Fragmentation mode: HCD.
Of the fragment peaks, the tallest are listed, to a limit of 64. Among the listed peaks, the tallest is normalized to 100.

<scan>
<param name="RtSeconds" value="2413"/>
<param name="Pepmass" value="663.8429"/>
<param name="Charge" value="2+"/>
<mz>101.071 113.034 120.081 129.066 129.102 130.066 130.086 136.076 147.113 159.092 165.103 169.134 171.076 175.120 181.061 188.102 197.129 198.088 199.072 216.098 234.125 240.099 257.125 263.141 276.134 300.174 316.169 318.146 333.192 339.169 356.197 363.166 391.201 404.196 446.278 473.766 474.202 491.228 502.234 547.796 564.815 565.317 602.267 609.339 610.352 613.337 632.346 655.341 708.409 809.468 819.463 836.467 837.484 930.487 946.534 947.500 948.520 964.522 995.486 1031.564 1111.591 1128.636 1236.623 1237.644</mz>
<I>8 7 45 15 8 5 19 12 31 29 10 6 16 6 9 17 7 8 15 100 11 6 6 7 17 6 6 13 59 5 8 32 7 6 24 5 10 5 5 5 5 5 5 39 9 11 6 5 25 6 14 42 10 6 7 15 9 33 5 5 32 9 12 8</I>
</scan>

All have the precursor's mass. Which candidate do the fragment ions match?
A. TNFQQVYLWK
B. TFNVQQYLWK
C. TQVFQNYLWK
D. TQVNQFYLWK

Pick A, TNFQQVYLWK.

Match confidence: almost certain
Interpreted peaks: 101.07: imm Q; 120.08: imm F; 129.10: y1-H2O; 130.09: y1-NH3; 136.08: imm Y; 147.11: y1; 159.09: imm W; 188.10: a2; 198.09: b2-H2O; 199.07: b2-NH3; 216.10: b2; 257.13: internal QQ; 263.14: internal VY; 276.13: internal FQ; 316.17: y2-NH3; 333.19: y2; 363.17: b3; 391.20: internal QVY; 404.20: internal FQQ; 446.28: y3; 474.20: b4-NH3; 491.23: b4; 609.34: y4; 708.41: y5; 836.47: y6; 947.50: y7-NH3; 964.52: y7; 1111.59: y8